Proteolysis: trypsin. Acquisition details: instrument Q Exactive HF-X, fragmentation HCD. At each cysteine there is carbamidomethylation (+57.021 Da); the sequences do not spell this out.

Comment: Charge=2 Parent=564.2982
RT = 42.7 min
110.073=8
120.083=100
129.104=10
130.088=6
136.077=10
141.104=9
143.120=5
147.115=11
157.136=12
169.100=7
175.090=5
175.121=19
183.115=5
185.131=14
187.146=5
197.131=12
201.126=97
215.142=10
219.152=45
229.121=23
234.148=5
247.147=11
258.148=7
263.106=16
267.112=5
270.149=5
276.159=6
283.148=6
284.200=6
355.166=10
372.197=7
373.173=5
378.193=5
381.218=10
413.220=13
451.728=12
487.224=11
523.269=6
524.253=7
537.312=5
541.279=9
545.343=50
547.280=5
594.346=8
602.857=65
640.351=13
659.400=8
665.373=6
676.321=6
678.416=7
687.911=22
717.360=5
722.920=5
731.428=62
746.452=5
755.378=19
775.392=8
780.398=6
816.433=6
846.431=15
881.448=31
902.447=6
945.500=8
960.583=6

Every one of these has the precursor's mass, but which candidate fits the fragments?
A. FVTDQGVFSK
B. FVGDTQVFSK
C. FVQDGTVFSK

The peptide is FVTDQGVFSK (A). For the b and y ions, the match counts are 8 for A, 5 for B and 5 for C.

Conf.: very strong
Fragment ions: 120.08: F immonium, 219.15: a2, 881.45: y8, 247.15: b2, 147.12: y1, 381.22: y3, 129.10: y1-H2O, 665.37: y6, 130.09: y1-NH3, 780.40: y7, 234.15: y2, 537.31: y5